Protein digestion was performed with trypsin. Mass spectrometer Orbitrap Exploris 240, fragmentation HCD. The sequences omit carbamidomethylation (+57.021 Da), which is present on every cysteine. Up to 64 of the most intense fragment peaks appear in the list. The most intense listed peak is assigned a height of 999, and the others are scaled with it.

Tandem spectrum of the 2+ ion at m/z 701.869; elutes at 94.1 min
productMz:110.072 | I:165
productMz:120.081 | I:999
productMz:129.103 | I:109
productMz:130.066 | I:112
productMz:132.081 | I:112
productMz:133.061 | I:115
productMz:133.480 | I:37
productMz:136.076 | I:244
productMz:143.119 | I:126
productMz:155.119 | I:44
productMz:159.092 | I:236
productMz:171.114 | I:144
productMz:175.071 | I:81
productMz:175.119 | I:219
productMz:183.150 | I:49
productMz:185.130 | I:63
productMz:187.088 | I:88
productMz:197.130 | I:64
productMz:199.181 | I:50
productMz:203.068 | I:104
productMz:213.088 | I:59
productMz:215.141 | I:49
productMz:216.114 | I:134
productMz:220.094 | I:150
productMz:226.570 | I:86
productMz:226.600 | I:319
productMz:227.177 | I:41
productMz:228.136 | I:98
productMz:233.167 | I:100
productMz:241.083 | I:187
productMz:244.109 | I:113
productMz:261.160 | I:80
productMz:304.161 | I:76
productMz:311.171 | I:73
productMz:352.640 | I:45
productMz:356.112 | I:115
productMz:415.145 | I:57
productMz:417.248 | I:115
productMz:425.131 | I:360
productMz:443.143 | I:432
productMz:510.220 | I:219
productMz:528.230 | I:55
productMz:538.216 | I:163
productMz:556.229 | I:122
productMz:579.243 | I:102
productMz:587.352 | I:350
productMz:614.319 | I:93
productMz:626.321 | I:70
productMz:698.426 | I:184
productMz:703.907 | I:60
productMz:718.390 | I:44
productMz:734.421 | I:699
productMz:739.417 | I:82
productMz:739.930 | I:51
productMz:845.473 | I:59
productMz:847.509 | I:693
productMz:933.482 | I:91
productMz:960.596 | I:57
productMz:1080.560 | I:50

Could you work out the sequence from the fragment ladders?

Precursor record: m/z 701.869 | charge 2+ | neutral mass 1401.723 Da.

y ladder from the C-terminus, baseline water + proton = 19.018:
y1 175.119: +156.101 = R
y2 304.161: +129.042 = E
y3 417.248: +113.087 = L/I
y5 587.352: +170.104 = possibly A + V, or G + L/I
y6 734.421: +147.069 = F
y7 847.509: +113.088 = L/I
y8 960.596: +113.087 = L/I
Gap between the last y ion and the whole peptide (MH+): 442.13 = residues left unassigned

b ladder, read from the N-terminal end, beginning with a proton (1.007):
b 241.083: +240.076 = residues left unassigned
b 356.112: +115.029 = D
b 443.143: +87.031 = S
b 556.229: +113.086 = L/I

Sequence with mass gaps: <gap 240.076>DSLLF<gap 170.104>LER. Any L could be I.

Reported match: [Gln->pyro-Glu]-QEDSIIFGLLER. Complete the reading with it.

[Gln->pyro-Glu]-QE weighs 240.075, for the gap of 240.076.
GL weighs 170.106, for the gap of 170.104.
The whole peptide comes to 1401.714 Da, against 1401.723 measured.

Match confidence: firm
Assigned peaks:
120.081,immonium F
143.119,int. GL-CO
171.114,int. GL
175.071,int. DS-CO
175.119,y1
199.181,int. II-CO
203.068,int. DS
213.088,a2
227.177,int. II
233.167,int. IF-CO
241.083,b2
261.160,int. IF
304.161,y2
356.112,b3
415.145,a4
417.248,y3
425.131,b4-H2O
443.143,b4
528.230,a5
538.216,b5-H2O
556.229,b5
587.352,y5
734.421,y6
847.509,y7
960.596,y8